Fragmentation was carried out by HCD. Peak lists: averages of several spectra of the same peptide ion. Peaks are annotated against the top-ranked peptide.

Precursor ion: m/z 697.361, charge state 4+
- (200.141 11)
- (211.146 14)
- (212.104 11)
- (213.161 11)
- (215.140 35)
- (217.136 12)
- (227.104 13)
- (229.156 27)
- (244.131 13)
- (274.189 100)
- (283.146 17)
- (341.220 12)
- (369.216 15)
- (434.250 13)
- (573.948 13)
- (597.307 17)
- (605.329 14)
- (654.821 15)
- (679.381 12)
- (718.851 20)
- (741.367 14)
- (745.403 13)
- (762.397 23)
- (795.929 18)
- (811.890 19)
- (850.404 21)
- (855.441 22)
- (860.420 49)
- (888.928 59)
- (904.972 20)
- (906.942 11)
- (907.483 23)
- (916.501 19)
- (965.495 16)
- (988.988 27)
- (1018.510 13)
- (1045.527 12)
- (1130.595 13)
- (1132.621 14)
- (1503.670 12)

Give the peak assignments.
ion	m/z
y2 +VR	274.189
y8	965.495
y10++ +LD	597.307
y11++ +D	654.821
y12++ +Q	718.851
y13++ +W	811.890
y14++ +P	860.420
y14+++	573.948
y15++ +G	888.928
y17++ +SI	988.988
y18++ +I	1045.527
b2 +TI	215.140
b7-H2O	679.381
internal-NP	212.104
internal-EP	227.104
internal-PTGI	369.216

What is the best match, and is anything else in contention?
1. TINPTGIISIGPWQDLDEPHGRDVR (99%)

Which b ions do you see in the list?
b2.

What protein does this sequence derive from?
Glutathionyl-hydroquinone reductase YqjG (yqjG, P42620), residues 302 to 326.